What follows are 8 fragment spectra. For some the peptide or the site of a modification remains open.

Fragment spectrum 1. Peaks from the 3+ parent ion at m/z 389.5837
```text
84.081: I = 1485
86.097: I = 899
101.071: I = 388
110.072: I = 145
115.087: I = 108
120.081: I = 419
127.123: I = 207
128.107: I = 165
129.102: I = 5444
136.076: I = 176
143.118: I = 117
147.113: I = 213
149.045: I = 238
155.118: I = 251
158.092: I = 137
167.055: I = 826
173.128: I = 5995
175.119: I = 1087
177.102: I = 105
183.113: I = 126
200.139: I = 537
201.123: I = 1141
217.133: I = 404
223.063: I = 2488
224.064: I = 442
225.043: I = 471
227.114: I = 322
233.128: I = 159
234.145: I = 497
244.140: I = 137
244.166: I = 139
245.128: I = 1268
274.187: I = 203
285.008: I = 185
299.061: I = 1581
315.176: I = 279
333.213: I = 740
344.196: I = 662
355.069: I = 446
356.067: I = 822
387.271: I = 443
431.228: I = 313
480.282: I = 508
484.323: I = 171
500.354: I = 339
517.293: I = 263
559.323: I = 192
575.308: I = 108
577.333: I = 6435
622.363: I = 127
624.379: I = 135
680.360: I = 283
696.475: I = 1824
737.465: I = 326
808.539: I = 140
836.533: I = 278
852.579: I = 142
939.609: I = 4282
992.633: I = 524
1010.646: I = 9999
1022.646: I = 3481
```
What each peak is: 175.12 y1, 274.19 y2, 387.27 y3, 500.35 y4, 696.48 y6, 852.58 y7, 939.61 y8, 1010.65 y9, 992.63 b9, 158.09 y1-NH3, 129.10 a1, 200.14 a2, 244.14 int SR, 315.18 int ASR, 86.10 L/I immonium
Peptide: (cam)-VASRPVLLVR [likely]
Neutral mass: 1165.729 Da

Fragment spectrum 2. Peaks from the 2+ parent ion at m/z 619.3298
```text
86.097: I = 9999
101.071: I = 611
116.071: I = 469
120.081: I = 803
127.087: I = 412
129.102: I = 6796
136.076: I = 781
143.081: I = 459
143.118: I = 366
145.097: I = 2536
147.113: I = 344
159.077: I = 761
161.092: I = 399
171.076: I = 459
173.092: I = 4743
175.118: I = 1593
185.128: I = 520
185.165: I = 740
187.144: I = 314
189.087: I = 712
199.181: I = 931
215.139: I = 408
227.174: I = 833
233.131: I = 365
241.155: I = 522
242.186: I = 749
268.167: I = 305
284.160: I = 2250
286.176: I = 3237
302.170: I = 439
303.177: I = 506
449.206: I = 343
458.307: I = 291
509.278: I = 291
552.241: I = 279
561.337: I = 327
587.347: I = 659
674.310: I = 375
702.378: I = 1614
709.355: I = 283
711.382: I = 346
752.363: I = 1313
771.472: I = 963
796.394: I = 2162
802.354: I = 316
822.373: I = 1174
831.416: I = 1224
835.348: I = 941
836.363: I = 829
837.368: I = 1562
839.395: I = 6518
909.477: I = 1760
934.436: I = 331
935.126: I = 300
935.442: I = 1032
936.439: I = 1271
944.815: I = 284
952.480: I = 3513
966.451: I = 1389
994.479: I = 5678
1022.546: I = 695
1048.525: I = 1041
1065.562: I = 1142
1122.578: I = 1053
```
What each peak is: 175.12 y1, 509.28 y3, 752.36 y5, 839.40 y6, 952.48 y7, 1065.56 y8, 173.09 b2, 286.18 b3, 822.37 y6-NH3, 1048.53 y8-NH3, 268.17 b3-H2O, 145.10 a2, 185.13 int AI, 199.18 int IL-CO, 227.17 int IL, 86.10 L/I immonium, 136.08 Y immonium
Peptide: TAILSNEK(carb)YR [very likely]
PTMs: carbamylation on K8
Bond coverage: 6 of 9
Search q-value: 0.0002
Source protein: Beta sliding clamp (dnaN, Q9I7C4)
Neutral mass: 1236.645 Da

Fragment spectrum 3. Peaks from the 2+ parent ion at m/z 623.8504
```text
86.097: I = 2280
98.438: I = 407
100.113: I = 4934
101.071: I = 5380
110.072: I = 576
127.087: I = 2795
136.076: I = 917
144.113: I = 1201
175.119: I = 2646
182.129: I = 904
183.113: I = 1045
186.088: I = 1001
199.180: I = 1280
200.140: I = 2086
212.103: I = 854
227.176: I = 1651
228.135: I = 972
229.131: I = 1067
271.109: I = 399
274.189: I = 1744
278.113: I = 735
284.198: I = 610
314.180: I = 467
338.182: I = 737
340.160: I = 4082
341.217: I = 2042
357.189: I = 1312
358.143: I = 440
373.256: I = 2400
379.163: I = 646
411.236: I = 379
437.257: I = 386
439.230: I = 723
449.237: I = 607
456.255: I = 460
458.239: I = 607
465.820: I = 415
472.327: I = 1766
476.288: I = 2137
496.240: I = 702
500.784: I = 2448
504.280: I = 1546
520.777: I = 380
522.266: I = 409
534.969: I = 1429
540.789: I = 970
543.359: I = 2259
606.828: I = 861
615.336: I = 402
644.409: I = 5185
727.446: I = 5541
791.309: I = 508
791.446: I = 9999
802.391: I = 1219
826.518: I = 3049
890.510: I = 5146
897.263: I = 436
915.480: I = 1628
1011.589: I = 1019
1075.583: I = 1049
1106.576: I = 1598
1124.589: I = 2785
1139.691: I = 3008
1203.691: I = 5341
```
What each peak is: 175.12 y1, 274.19 y2, 373.26 y3, 472.33 y4, 543.36 y5, 644.41 y6, 791.45 y7, 890.51 y8, 1075.58 y10, 229.13 b2, 357.19 b3, 456.26 b4, 727.45 y7-CH4SO, 826.52 y8-CH4SO, 500.78 y9-H2O^2, 1011.59 y10-CH4SO, 212.10 b2-NH3, 340.16 b3-NH3, 439.23 b4-NH3, 144.11 a1, 615.34 p-NH3^2, 101.07 Q immonium
Peptide: K(carb)GQVM(ox)TAVVVR [very likely]
PTMs: carbamylation on K1 and oxidation on M5
Bond coverage: 10 of 10
Source protein: Large ribosomal subunit protein uL14 (rplN, Q9HWE5)
Neutral mass: 1245.686 Da

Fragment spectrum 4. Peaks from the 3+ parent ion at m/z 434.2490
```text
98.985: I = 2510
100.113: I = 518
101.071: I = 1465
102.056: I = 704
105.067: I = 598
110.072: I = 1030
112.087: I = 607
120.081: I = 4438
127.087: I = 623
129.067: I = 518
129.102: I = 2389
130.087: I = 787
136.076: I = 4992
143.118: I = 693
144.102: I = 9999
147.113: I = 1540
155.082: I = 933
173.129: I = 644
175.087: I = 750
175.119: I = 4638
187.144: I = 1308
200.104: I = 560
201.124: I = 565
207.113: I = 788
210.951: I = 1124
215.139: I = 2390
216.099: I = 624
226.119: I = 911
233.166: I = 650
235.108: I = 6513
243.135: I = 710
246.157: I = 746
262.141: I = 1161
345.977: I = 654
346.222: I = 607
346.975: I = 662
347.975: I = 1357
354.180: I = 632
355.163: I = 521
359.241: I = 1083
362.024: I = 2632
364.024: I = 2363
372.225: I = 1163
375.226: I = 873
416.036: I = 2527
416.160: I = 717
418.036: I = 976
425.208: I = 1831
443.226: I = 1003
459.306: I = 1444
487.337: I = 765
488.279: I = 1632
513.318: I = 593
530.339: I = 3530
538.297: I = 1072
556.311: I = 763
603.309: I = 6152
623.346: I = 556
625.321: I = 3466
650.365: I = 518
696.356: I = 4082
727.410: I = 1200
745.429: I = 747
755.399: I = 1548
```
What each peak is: 175.12 y1, 346.22 y2, 459.31 y3, 530.34 y4, 745.43 y6, 200.10 b2, 443.23 b5, 556.31 b6, 513.32 y4-NH3, 727.41 y6-H2O, 354.18 b4-H2O, 355.16 b4-NH3, 425.21 b5-H2O, 538.30 b6-H2O, 625.32 b7-H2O, 101.07 a1, 112.09 R-NH3 immonium
Peptide: QATAALSQALK(carb)R [very likely]
PTMs: carbamylation on K11
Bond coverage: 7 of 11
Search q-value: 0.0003
Source protein: AMP nucleosidase (amn, A0A241XK26)
Neutral mass: 1299.725 Da

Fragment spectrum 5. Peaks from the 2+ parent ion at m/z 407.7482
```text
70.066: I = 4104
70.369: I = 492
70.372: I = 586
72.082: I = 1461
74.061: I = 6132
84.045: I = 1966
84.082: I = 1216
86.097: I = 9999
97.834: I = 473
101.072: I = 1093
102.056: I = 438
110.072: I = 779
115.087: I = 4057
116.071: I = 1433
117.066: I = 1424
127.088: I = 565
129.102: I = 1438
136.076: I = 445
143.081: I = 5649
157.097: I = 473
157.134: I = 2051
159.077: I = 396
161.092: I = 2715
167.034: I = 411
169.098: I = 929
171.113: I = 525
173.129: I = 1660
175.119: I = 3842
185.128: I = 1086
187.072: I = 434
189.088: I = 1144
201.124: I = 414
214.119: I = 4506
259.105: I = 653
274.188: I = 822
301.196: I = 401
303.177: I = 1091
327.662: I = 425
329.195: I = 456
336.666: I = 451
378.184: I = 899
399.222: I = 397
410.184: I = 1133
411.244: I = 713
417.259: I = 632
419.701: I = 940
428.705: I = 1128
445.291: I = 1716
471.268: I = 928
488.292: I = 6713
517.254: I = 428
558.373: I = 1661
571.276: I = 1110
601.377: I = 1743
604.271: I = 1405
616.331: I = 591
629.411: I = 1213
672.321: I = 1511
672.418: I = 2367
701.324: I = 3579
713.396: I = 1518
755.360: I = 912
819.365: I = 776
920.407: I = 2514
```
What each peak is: 175.12 y1, 417.26 y3, 488.29 y4, 601.38 y5, 301.20 y5^2, 672.42 y6, 143.08 b2, 214.12 b3, 471.27 y4-NH3, 115.09 a2, 86.10 L/I immonium
Peptide: AAALAK(carb)AR [very likely]
PTMs: carbamylation on K6
Bond coverage: 5 of 7
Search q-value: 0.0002
Neutral mass: 813.482 Da

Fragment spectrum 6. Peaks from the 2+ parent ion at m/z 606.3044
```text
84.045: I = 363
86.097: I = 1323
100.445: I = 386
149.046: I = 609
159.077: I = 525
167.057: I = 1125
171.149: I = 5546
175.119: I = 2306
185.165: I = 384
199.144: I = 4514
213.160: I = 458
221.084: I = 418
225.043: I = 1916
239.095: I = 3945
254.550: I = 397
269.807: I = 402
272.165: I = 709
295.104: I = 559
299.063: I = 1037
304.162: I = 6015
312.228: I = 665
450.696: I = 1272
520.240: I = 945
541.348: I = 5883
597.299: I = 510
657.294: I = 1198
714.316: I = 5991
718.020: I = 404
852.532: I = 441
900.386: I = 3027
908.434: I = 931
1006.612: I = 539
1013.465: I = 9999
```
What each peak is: 175.12 y1, 304.16 y2, 520.24 y4, 657.29 y5, 714.32 y6, 900.39 y7, 450.70 y7^2, 1013.47 y8, 199.14 b2, 312.23 b3, 171.15 a2, 597.30 p-H2O^2, 185.17 int VL-CO, 213.16 int VL, 84.05 E-H2O immonium, 86.10 L/I immonium
Peptide: VVLE(cam)GHTDER [likely]
Neutral mass: 1210.594 Da

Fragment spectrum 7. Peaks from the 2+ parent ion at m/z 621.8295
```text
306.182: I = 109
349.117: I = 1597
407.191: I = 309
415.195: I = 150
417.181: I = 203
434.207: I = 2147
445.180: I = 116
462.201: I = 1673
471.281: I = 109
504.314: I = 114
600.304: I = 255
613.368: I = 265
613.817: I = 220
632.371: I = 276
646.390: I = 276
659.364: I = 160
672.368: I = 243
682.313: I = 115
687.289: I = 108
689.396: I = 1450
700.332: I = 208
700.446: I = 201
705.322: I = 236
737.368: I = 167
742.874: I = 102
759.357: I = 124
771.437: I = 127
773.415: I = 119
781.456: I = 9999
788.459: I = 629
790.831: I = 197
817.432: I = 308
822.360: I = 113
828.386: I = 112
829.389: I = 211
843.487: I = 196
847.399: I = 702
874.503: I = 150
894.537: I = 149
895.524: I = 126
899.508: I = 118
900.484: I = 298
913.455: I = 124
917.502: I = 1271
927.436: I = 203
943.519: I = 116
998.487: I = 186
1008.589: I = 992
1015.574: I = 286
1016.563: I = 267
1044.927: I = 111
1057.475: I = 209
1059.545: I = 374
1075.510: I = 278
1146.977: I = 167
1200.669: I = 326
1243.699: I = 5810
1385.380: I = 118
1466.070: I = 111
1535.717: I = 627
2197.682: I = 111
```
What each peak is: 613.37 y5, 781.46 y7, 894.54 y8, 1008.59 y9, 349.12 b3, 462.20 b4, 445.18 b4-NH3, 434.21 a4
Peptide: SM(ox)NIPAPLLDR [toss-up]
Neutral mass: 1241.644 Da

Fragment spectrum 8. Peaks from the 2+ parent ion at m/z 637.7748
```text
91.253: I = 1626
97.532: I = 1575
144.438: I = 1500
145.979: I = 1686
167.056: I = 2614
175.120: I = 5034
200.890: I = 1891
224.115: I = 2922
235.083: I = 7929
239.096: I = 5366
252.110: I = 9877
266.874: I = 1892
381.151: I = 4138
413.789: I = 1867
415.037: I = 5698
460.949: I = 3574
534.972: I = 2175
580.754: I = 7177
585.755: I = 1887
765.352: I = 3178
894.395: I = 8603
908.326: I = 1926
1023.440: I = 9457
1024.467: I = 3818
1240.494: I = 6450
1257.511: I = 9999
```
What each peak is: 175.12 y1, 765.35 y6, 894.40 y7, 1023.44 y8, 580.75 y9^2, 252.11 b2, 381.15 b3, 235.08 b2-NH3, 224.12 a2
Peptide: NHEEEM(diox)NALR [very likely]
PTMs: dioxidation on M6
Bond coverage: 5 of 9
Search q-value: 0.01
Neutral mass: 1273.535 Da

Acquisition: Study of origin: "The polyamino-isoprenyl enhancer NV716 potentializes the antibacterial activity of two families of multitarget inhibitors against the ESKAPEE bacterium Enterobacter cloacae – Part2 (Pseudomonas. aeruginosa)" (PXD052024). In terms of species, the sample is from Pseudomonas aeruginosa BWHPSA046. Lysate (1 mg/mL) incubated with CyC32yne 200 µM or DMSO overnight; click reaction with desthiobiotin-PEG3-azide; acetone precipitation; streptavidin enrichment; in-gel trypsin digestion; nanoLC-MS/MS on Q Exactive Plus (HCD). Protein digestion was performed with trypsin. Mass spectrometer used: Q Exactive Plus. Multiply charged fragments may be listed at their singly charged m/z, since the data were charge-deconvoluted.